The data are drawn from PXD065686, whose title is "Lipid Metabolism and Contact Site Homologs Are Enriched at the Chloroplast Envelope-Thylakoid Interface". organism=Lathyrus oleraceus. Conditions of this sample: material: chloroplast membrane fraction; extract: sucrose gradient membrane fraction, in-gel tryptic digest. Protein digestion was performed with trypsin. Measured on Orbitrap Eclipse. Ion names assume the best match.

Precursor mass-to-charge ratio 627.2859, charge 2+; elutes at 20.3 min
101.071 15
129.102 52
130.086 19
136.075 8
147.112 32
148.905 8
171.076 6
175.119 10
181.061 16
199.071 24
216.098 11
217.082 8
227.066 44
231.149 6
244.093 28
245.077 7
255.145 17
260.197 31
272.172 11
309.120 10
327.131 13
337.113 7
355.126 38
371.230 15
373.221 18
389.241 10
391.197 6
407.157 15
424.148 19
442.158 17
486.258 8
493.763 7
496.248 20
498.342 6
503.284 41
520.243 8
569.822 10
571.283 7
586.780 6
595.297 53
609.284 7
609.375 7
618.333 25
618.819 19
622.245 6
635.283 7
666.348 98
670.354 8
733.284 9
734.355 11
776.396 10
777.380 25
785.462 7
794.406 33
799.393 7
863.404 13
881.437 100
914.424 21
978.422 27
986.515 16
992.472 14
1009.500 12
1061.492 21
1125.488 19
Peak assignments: 147.112 = y1 +K; 260.197 = y2 +L; 389.241 = y3 +E; 503.284 = y4 +N; 666.348 = y5 +Y; 794.406 = y6 +Q; 881.437 = y7 +S; 1009.500 = y8 +Q; 245.077 = b2 +ED; 129.102 = y1-H2O; 130.086 = y1-NH3; 371.230 = y3-H2O; 486.258 = y4-NH3; 776.396 = y6-H2O; 777.380 = y6-NH3; 992.472 = y8-NH3; 496.248 = y8-H2O++; 227.066 = b2-H2O; 355.126 = b3-H2O; 442.158 = b4-H2O; 733.284 = b6-H2O; 217.082 = a2; 216.098 = QS internal; 244.093 = DQ internal; 407.157 = YNE internal; 520.243 = YNEL internal; 101.071 = imm(Q); 136.075 = imm(Y)
Sequence: EDQSQYNELK
Confidence: 99%
PTMs: none
Formula: C52H80N14O22
Matched intensity: 60%
Backbone bonds with an ion: 8 of 9
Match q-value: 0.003
From protein: Transmembrane protein (KIW84_053393, A0A9D4WT45)
Position in protein: 91-100
Protein's organism: Pisum sativum
Precursor neutral mass: 1252.557 Da
Specificity: one end was not made by the enzyme